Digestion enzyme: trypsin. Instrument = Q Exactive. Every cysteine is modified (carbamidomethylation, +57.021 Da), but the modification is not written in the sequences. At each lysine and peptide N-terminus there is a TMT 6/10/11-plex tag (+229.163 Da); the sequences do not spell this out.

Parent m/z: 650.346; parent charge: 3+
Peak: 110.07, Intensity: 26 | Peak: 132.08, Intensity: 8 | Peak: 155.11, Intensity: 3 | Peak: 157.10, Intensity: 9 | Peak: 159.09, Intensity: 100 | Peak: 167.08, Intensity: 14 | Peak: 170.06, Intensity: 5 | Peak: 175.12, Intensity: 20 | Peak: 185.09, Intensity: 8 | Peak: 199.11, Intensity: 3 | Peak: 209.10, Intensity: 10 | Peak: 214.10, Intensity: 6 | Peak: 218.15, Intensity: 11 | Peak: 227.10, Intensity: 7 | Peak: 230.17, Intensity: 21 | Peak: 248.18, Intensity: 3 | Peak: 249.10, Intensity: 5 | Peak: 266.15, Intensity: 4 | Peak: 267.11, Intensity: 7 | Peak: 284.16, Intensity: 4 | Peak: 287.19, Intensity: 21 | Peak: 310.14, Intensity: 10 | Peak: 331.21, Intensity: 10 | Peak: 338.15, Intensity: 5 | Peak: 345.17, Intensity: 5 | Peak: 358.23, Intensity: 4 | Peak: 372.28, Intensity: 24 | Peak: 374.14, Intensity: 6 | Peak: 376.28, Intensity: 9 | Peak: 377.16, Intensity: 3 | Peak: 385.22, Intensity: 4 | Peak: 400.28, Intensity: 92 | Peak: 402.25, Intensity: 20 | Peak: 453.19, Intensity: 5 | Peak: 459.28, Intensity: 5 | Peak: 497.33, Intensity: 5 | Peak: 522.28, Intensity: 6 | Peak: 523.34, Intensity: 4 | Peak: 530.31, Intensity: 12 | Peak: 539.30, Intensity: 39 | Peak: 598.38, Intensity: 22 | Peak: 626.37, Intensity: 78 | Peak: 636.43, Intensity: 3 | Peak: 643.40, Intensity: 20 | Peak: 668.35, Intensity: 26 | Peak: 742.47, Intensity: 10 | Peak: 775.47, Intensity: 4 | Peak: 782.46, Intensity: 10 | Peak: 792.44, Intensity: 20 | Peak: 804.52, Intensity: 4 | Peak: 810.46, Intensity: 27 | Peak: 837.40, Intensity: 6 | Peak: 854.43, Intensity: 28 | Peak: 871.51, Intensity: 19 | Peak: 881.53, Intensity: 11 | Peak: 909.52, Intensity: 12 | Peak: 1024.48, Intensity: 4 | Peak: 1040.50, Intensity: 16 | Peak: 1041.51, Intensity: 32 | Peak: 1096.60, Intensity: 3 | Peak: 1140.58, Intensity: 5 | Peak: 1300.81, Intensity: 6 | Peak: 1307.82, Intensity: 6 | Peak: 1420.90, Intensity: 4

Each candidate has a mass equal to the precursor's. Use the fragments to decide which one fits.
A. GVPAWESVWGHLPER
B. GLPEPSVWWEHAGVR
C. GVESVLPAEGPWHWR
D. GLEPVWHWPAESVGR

B, i.e. GLPEPSVWWEHAGVR. Series b and y, matched ions: 2 for A, 13 for B, 2 for C and 5 for D.

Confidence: almost certain
What each peak is:
110.07	imm(H)
157.10	GV internal
159.09	imm(W)
167.08	PS-H2O internal
175.12	y1
185.09	PS internal
199.11	PE-CO internal
209.10	HA internal
227.10	PE internal
230.17	tag ion
249.10	EH-H2O internal
266.15	PSV-H2O internal
267.11	EH internal
284.16	PSV internal
287.19	b1
331.21	y3
338.15	EHA internal
372.28	a2
385.22	y4-NH3
400.28	b2
402.25	y4
453.19	WEH internal
497.33	b3
522.28	y5-NH3
539.30	y5
598.38	a4
626.37	b4
668.35	y6
782.46	a6
792.44	b6-H2O
810.46	b6
837.40	y7-NH3
854.43	y7
881.53	a7
909.52	b7
1040.50	y8